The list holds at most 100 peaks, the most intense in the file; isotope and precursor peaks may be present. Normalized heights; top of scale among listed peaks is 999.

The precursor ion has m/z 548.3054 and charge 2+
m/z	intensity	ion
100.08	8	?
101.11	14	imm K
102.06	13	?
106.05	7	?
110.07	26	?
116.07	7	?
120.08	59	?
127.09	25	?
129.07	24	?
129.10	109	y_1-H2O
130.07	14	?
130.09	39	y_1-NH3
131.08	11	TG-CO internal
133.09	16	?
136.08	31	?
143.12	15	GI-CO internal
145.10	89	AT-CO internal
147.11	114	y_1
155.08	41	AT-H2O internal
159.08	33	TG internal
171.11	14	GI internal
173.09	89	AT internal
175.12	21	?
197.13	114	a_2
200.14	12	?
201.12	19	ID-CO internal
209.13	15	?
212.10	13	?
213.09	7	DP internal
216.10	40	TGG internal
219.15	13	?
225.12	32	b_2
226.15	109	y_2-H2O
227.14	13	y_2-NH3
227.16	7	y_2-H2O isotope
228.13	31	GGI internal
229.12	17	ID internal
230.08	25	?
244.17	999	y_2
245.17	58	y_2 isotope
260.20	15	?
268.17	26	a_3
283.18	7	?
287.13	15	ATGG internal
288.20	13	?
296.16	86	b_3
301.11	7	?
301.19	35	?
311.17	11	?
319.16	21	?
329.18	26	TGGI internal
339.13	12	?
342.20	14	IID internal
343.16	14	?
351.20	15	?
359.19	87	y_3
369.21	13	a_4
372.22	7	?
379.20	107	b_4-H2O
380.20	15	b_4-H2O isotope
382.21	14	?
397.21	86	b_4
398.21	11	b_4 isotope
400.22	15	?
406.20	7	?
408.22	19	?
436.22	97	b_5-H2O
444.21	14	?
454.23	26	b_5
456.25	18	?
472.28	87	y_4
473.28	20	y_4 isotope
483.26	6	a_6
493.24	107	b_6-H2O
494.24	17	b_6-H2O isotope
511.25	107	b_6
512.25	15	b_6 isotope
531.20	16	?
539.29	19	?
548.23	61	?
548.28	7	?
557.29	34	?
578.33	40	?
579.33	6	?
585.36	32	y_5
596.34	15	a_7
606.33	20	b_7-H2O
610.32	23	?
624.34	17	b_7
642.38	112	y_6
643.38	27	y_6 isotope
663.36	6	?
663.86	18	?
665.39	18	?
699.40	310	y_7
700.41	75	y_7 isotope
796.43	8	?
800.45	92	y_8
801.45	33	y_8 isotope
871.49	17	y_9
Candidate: (pyro)-QIATGGIIDPK - 99%
Modifications: cyclisation to pyroglutamate on the N-terminus | Elemental formula: C49H82N12O16 | Calculated monoisotopic mass: 1094.5972 Da | Species: Homo sapiens | Residues whose order the peaks leave open: Q1-I2

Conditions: Sample from Homo sapiens. Recorded for this sample: material: saliva; clinical group: healthy; fraction: 4. Spectra were acquired by HCD fragmentation.